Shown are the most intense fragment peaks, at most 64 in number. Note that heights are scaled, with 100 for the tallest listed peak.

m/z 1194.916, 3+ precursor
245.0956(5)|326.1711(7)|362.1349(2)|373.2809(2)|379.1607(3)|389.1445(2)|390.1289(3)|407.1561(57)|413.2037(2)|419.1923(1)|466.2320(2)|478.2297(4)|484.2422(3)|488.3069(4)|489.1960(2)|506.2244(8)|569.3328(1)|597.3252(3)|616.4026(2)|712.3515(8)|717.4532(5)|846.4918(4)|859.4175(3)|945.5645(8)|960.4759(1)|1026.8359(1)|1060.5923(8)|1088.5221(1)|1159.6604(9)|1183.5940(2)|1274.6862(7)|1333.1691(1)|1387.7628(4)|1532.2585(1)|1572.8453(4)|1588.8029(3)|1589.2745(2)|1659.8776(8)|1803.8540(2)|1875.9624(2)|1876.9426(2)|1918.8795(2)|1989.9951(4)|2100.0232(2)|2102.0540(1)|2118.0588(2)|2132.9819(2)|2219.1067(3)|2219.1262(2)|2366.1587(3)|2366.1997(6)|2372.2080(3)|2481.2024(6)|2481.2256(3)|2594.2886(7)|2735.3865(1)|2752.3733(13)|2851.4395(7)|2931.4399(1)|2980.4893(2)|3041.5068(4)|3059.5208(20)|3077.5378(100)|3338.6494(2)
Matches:
1. DQYVPEVSALDFTQNSESGQLDVDVETKDLLK [99%]
Mods: none; Formula: C155H244N38O59; Calculated mass: 3581.7261 Da; Share of listed intensity explained: 85%; Order taken from the database: D1-Y3, S16-E17, G19-Q20, L30-K32
Fragment annotation:
373.2809 y3
488.3069 y4
616.4026 y5
717.4532 y6
846.4918 y7
945.5645 y8
1060.5923 y9
1159.6604 y10
1274.6862 y11
1387.7628 y12
1572.8453 y14
1659.8776 y15
1875.9624 y17
1989.9951 y18
2118.0588 y19
2219.1067 y20
2366.1587 y21
1183.5940 y21++
2481.2024 y22
2594.2886 y23
1333.1691 y24++
2752.3733 y25
2851.4395 y26
2980.4893 y27
3077.5378 y28
1588.8029 y29++
407.1561 b3
506.2244 b4
2100.0232 y19-H2O
3059.5208 y28-H2O
389.1445 b3-H2O
390.1289 b3-NH3
489.1960 b4-NH3
379.1607 a3
478.2297 a4
326.1711 internal VPE
413.2037 internal PEVS
484.2422 internal PEVSA
597.3252 internal PEVSAL

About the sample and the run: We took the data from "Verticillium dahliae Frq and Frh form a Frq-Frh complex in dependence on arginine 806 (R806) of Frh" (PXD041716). This one is from Verticillium dahliae JR2. Sample details: strain: JR2; material: mycelium; medium: simulated xylem medium; time: 2 days; extract: GFP pull-down eluate. The protease used was trypsin. Note that the instrument was Q Exactive HF. Multiply charged fragments may be listed at their singly charged m/z, since the data were charge-deconvoluted.